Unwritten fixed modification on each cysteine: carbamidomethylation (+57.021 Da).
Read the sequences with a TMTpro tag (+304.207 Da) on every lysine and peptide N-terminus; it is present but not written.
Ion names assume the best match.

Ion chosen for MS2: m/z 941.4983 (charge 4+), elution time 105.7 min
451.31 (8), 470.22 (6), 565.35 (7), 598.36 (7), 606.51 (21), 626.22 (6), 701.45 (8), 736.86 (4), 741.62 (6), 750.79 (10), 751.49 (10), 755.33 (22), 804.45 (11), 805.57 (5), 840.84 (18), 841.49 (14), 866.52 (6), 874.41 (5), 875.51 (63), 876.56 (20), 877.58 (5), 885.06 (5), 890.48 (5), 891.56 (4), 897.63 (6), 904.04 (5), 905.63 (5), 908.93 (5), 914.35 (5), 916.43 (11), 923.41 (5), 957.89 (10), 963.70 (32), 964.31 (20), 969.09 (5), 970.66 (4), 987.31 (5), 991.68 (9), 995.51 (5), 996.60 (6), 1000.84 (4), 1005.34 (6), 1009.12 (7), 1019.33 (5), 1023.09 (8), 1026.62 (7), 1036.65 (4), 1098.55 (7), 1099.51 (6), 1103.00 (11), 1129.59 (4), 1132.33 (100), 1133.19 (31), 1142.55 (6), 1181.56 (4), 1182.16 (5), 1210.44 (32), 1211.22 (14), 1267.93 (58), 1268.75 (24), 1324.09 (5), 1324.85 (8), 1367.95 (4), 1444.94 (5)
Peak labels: [(1132.33, "y16²⁺"), (875.51, "b6"), (1267.93, "y19²⁺"), (963.70, "y23³⁺"), (1210.44, "y18²⁺"), (755.33, "y16³⁺"), (876.56, "b6 isotope"), (804.45, "b5"), (701.45, "b12²⁺"), (1026.62, "b18²⁺"), (1098.55, "b9-H2O"), (1444.94, "y23²⁺"), (805.57, "b5 isotope"), (890.48, "y4"), (1181.56, "y17²⁺"), (1367.95, "y21²⁺"), (970.66, "y13²⁺")]
Candidate sequences: {"GVDLDAPGSIN(+0.98)GVPLLEVDLDSFEDKPWR": "80%"}
Neutral mass: 3761.964 Da

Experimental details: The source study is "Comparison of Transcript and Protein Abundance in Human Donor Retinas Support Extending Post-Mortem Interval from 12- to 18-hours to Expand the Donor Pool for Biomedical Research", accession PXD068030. The biological material was derived from Homo sapiens. Experimental condition: material: retina (macular punch inferior to fovea); mixed in multiplex: post-mortem interval 12 h and 18 h, 7 donors; fraction: high pH fraction 27% acetonitrile. Enzyme used for proteolysis: trypsin. Instrument used: Orbitrap Eclipse. Fragmentation used: CID. Fragment masses are of low resolution, good to about 0.5 m/z.